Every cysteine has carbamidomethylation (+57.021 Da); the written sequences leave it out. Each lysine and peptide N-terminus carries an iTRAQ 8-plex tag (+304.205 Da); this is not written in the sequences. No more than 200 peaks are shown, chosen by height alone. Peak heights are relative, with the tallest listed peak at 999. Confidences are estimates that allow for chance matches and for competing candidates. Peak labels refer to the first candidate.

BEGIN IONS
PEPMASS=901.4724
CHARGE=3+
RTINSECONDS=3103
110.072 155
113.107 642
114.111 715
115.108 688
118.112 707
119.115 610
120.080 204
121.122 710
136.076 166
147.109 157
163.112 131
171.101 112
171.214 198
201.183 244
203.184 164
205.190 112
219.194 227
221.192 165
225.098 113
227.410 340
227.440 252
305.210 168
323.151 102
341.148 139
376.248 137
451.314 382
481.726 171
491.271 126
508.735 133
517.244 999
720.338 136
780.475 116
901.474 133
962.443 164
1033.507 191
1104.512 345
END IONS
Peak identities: {"451.314": "y1 +K", "780.475": "y4 +ETV", "376.248": "b1 +A", "491.271": "b2 +D", "720.338": "b4 +ND", "962.443": "b7 +AGN", "1104.512": "b9 +AA", "136.076": "imm(Y)", "305.210": "intact tag", "113.107": "reporter", "114.111": "reporter", "115.108": "reporter", "118.112": "reporter", "119.115": "reporter", "121.122": "reporter"}
Match: ADNDAGNAAIDSLLNYETVK
How sure: 90%
Other possibilities: none in contention
Mods: only the fixed ones
Molecular formula: C102[13C]14H188N30[15N]2O41
Mass error: -2.5 ppm
Intensity explained: 57%
Bonds covered: 7 of 19
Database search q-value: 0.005
Precursor neutral mass: 2701.395 Da
Order not shown by the fragments: N3-D4, A5-N7, I10-Y16, E17-V19

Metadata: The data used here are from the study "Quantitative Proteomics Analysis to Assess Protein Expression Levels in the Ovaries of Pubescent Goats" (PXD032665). Source organism: Capra hircus. Sample details: strain: Anhui white goat; material: ovary; itraq mix: prepubertal and pubertal ovaries. Digestion of the proteins employed trypsin. Acquisition was done on Q Exactive HF.